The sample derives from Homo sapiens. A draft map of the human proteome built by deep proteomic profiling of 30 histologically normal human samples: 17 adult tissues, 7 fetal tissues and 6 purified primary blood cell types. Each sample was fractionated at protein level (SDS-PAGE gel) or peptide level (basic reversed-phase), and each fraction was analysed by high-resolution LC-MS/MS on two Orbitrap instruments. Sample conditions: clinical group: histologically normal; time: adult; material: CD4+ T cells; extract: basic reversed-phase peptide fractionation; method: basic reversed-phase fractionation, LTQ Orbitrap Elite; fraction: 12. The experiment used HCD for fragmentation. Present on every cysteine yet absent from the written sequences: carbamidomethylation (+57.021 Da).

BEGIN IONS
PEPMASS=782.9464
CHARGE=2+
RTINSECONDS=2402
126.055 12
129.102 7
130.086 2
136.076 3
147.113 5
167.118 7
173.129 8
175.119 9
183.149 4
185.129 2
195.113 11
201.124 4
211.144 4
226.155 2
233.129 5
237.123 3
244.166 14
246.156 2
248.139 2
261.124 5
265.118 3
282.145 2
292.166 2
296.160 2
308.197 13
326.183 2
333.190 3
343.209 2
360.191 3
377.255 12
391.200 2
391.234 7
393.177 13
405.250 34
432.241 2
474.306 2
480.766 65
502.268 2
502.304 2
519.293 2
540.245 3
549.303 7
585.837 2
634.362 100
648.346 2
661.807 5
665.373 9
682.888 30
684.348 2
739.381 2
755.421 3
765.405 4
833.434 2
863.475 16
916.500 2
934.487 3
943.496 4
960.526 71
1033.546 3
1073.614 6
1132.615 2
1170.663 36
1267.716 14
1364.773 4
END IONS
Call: TVPPPLPPTPPQPAR, 99%
Calculated monoisotopic mass: 1563.8773 Da
Error: +0.6 ppm
Explained intensity: 77%
Protein: SH3 domain-binding protein 1 (SH3BP1, Q9Y3L3)
Position in protein: 618-632
Protein's organism: Homo sapiens
Observed mass: 1563.878 Da
Explained peaks:
y12++	634.362
y9	960.526
y9++	480.766
y11	1170.663
int PPPL	405.250
y13++	682.888
y8	863.475
y12	1267.716
int PPL	308.197
int PP	195.113
y6	665.373
y1	175.119
a2	173.129
int PP-CO	167.118
int VPPP	391.234
y10	1073.614
int PL	211.144
b2	201.124
y9-NH3	943.496
int PL-CO	183.149
y13	1364.773
y8++	432.241
y6-NH3	648.346
y3	343.209
int PPP	292.166
int PPT	296.160
y3-NH3	326.183
y2	246.156
int PPPLP	502.304
y11++	585.837